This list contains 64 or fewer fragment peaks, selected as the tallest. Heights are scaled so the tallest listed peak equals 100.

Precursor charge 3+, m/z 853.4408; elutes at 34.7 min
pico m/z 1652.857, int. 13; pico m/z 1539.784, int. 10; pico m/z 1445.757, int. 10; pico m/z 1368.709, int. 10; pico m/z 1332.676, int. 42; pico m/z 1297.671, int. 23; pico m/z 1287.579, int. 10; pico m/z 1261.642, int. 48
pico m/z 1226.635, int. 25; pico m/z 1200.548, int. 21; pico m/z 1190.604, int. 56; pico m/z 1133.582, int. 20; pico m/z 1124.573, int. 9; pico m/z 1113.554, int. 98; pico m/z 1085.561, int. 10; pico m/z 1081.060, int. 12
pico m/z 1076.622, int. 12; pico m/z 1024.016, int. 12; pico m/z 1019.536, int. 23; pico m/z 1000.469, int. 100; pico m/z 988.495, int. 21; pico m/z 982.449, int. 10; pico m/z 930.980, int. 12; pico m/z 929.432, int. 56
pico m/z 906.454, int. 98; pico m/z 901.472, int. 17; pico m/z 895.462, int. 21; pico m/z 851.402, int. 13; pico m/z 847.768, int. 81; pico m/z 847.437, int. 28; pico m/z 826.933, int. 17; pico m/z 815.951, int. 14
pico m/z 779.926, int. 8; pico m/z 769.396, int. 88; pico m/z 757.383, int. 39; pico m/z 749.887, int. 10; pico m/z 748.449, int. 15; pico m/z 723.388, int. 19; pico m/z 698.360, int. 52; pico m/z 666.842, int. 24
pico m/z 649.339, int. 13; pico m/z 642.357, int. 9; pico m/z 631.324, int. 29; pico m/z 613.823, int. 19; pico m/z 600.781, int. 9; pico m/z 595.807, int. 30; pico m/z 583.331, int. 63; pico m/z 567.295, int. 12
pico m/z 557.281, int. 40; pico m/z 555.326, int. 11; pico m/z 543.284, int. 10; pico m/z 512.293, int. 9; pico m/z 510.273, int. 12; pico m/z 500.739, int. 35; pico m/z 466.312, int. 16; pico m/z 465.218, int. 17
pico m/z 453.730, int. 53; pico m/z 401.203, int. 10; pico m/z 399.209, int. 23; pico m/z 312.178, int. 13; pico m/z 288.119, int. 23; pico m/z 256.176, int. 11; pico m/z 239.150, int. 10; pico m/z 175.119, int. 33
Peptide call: VRDLASDGDALLAAGNLHADALSHR
Probability correct: 99%
PTMs: none
Chemical formula: C107H176N36O37
Error: +0.3 ppm
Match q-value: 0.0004
Fragment ions:
175.119: y1
312.178: y2
399.209: y3
512.293: y4
583.331: y5
698.360: y6
769.396: y7
906.454: y8
453.730: y8²⁺
1019.536: y9
510.273: y9²⁺
1133.582: y10
567.295: y10²⁺
1190.604: y11
595.807: y11²⁺
1261.642: y12
631.324: y12²⁺
1332.676: y13
666.842: y13²⁺
1445.757: y14
723.388: y14²⁺
779.926: y15²⁺
901.472: y18²⁺
256.176: b2
555.326: b5
642.357: b6
757.383: b7
929.432: b9
465.218: b9²⁺
1000.469: b10
500.739: b10²⁺
1113.554: b11
557.281: b11²⁺
1226.635: b12
613.823: b12²⁺
1297.671: b13
649.339: b13²⁺
1368.709: b14
1539.784: b16
1652.857: b17
826.933: b17²⁺
895.462: b18²⁺
930.980: b19²⁺
988.495: b20²⁺
1024.016: b21²⁺
1085.561: y22-H2O²⁺
239.150: b2-NH3
847.437: p-H2O³⁺
847.768: p-NH3³⁺

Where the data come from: Enzymatic digestion was performed using trypsin. Measurements were performed with Orbitrap Fusion as the instrument.